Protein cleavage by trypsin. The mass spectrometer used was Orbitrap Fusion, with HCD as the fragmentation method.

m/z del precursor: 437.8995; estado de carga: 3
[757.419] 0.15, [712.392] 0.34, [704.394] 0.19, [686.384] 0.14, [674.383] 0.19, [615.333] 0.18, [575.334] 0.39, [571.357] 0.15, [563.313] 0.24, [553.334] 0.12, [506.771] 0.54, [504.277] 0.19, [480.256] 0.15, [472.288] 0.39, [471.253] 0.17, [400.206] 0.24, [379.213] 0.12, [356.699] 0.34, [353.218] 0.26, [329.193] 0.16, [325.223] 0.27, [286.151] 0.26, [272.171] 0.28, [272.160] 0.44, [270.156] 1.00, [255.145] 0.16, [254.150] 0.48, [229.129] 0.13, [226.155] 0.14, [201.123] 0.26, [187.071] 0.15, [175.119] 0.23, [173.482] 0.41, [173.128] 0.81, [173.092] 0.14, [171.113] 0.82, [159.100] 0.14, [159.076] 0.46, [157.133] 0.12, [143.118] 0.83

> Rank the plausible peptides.
DALATQHGIMVR [99%]

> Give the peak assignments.
m/z 159.076: a(2)
m/z 175.119: y(1)
m/z 187.071: b(2)
m/z 272.160: a(3)
m/z 356.699: y(6)^2
m/z 471.253: y(8)^2
m/z 506.771: y(9)^2
m/z 563.313: y(10)^2
m/z 575.334: y(5)
m/z 712.392: y(6)

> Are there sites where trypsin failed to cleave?
No missed sites.